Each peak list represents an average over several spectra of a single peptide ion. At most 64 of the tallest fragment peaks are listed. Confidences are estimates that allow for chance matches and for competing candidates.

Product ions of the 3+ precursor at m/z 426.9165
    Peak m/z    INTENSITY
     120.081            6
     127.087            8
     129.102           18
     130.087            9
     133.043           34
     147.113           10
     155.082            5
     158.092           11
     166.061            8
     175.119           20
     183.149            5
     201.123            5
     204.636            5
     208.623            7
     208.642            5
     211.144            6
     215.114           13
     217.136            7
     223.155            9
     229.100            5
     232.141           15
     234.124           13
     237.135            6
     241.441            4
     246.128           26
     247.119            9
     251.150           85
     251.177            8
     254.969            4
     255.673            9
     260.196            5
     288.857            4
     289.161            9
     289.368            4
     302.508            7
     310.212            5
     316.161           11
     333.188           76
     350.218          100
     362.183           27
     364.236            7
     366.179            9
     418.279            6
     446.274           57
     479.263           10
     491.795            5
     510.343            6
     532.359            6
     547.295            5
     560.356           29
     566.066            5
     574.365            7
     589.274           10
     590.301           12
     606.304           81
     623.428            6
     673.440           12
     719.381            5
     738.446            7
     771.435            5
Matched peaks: 133.043 imm. C(cam); 158.092 y1-NH3; 175.119 y1; 183.149 internal-PL-CO; 211.144 internal-PL; 215.114 y2-NH3; 223.155 a2; 232.141 y2; 237.135 internal-HV; 251.150 b2; 310.212 internal-VPL; 316.161 y3-NH3; 333.188 y3; 350.218 b3; 446.274 y4; 532.359 a5; 560.356 b5; 589.274 y5-NH3; 606.304 y5; 673.440 b6; 719.381 y6
Likeliest peptide: LHVPLIC[Carbamidomethyl]ITGR
Confidence: secure
Monoisotopic mass: 1277.7278 Da
Cleavages seen: 8 of 10
Species: Escherichia coli
Order not shown by the fragments: L1-H2, P4-L5

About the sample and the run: organism=Escherichia coli. The method of fragmentation was HCD.